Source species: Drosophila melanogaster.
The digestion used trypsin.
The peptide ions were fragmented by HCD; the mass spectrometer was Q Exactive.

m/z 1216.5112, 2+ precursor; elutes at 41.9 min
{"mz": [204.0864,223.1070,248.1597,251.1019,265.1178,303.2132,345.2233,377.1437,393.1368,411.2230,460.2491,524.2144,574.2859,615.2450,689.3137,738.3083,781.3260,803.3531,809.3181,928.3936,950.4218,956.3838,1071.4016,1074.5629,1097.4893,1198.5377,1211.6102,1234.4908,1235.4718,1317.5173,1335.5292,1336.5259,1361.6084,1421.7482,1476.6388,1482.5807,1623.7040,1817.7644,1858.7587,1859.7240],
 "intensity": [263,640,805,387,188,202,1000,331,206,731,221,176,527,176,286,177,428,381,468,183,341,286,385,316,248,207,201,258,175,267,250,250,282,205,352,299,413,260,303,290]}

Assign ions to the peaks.
223.1070 a2+; 248.1597 y2+; 251.1019 b2+; 265.1178 int YT; 377.1437 int FND; 393.1368 int NDY; 411.2230 y3+; 524.2144 int FFND; 574.2859 y4+; 615.2450 b5+; 689.3137 y5+; 781.3260 a7+; 803.3531 y6+; 809.3181 b7+; 928.3936 a8+; 950.4218 y7+; 956.3838 b8+; 1071.4016 b9+; 1097.4893 y8+; 1198.5377 y9+; 1234.4908 b10+; 1317.5173 b11-H2O+; 1335.5292 b11+; 1336.5259 b11+ 13C; 1361.6084 y10+; 1476.6388 y11+; 1482.5807 b12+; 1623.7040 y12+; 1817.7644 y14+; 1858.7587 b15+

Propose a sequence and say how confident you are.
SYSNYGHFDYTFFNDYYTK
P(correct): 99%

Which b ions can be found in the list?
b2, b5, b7, b8, b9, b10, b11, b12 and b15.